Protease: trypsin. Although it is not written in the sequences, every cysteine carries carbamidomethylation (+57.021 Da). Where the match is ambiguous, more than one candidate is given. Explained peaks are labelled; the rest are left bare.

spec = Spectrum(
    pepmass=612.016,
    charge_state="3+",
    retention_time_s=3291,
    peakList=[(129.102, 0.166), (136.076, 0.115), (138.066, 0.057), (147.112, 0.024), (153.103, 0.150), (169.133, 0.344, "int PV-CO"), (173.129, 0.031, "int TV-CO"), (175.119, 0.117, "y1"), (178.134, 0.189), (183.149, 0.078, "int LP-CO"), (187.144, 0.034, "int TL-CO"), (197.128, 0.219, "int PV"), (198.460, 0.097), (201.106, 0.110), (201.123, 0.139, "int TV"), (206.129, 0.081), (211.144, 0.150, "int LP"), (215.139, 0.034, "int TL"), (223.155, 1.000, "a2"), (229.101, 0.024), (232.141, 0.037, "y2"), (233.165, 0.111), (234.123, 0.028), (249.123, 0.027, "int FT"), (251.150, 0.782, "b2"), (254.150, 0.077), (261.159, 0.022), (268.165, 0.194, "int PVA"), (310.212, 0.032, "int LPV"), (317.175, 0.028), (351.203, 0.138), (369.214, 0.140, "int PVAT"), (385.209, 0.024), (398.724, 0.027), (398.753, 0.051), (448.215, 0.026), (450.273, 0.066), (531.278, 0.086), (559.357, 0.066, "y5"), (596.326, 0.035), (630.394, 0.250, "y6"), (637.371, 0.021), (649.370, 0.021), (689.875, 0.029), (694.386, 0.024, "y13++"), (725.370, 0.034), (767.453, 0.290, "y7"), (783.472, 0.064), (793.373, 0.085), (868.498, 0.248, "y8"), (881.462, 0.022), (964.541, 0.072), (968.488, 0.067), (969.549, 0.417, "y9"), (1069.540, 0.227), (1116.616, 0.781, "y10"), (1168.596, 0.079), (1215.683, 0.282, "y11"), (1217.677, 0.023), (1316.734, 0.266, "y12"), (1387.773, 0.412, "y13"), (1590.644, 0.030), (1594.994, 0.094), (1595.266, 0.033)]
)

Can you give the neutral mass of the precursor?
Result 1833.026 Da; calc: (m/z − 1.00728) × 3.

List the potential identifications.
HLPVATVFTTHATLLGR (99%)